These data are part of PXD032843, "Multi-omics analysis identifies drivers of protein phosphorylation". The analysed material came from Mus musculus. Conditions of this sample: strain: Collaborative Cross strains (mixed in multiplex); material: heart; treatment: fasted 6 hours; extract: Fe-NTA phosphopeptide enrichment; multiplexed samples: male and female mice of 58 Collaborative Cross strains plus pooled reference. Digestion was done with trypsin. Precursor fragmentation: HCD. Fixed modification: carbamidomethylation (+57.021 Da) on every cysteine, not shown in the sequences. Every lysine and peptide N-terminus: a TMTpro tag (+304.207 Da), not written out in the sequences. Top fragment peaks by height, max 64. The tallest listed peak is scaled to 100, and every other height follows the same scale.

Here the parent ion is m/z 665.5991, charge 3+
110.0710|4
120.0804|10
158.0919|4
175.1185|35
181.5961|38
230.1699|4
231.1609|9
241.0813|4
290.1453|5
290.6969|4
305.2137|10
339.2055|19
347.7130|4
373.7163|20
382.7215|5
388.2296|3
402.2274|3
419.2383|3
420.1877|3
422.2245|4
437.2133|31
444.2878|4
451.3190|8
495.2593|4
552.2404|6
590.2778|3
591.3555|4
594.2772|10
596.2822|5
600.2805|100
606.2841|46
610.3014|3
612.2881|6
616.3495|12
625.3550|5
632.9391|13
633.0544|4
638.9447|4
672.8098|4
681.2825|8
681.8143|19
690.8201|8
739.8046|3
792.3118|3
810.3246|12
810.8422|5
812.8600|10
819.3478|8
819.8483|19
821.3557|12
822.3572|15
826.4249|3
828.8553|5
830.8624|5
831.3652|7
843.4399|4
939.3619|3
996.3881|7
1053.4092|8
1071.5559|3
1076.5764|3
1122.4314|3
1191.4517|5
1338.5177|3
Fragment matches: 175.1185 [y(1)], 290.1453 [y(2)], 437.2133 [y(3)], 552.2404 [y(4)], 681.2825 [y(5)], 810.3246 [y(6)], 939.3619 [y(7)], 996.3881 [y(8)], 1053.4092 [y(9)], 231.1609 [b(1)(2+)], 158.0919 [y(1)-NH3], 420.1877 [y(3)-NH3], 792.3118 [y(6)-H2O], 1122.4314 [y(10)-H3PO4], 591.3555 [b(2)-NH3], 339.2055 [b(3)-H3PO4(2+)], 632.9391 [precursor-H3PO4(3+)], 120.0804 [Imm-F], 305.2137 [intact tag]
Hits:
1) RFS(+79.97)S(+79.97)GGEEEDFDR (confidence 99%)
PTMs: phosphorylation on S3 and phosphorylation on S4 | Theoretical neutral mass: 1993.7781 Da | Backbone bonds with an ion: 10 of 12 | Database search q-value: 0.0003 | Protein match: Actin-binding LIM protein 3 (Ablim3, Q69ZX8) | Protein positions: 500-512 | Taxon: Mus musculus | Observed mass: 1993.775 Da